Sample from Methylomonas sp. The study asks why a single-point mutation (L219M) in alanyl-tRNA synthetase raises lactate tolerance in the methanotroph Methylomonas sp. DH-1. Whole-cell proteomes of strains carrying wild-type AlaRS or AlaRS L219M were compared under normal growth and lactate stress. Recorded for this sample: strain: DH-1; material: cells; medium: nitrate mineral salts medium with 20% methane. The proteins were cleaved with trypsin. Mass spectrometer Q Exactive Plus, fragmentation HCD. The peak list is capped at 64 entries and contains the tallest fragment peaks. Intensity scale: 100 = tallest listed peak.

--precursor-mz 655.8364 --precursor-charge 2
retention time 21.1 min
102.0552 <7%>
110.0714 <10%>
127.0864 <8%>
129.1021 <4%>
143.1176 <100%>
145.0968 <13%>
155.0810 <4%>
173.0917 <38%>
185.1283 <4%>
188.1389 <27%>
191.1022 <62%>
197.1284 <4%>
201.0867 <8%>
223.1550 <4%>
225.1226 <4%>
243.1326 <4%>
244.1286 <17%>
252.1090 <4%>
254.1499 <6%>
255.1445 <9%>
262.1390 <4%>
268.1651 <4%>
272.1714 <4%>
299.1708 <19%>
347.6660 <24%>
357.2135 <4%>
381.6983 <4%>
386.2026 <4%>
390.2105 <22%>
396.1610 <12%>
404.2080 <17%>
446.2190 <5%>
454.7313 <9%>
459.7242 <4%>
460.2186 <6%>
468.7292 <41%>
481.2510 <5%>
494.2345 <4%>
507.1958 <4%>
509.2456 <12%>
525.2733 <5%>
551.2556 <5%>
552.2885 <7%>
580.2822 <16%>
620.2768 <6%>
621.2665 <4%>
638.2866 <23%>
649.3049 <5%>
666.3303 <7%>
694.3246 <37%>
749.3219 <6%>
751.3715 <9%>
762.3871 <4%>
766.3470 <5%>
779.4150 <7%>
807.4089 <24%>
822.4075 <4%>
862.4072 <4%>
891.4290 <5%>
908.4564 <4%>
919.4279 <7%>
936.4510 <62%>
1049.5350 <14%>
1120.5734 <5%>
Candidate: (cam)-LQSGHNIELATA
Match probability: 0.75
Alternatives: none
Ions assigned: 191.1022: y2; 262.1390: y3; 299.1708: b2; 386.2026: b3; 580.2822: b5; 694.3246: b6; 347.6660: b6²⁺; 807.4089: b7; 404.2080: b7²⁺; 936.4510: b8; 468.7292: b8²⁺; 1049.5350: b9; 525.2733: b9²⁺; 1120.5734: b10; 173.0917: y2-H2O; 244.1286: y3-H2O; 357.2135: y4-H2O; 919.4279: b8-NH3; 459.7242: b8-H2O²⁺; 460.2186: b8-NH3²⁺; 143.1176: a1; 552.2885: a5; 666.3303: a6; 779.4150: a7; 908.4564: a8; 185.1283: LA internal; 225.1226: IE-H2O internal; 243.1326: IE internal; 252.1090: HN internal; 396.1610: SGHN internal; 494.2345: HNIE internal; 102.0552: imm E; 110.0714: imm H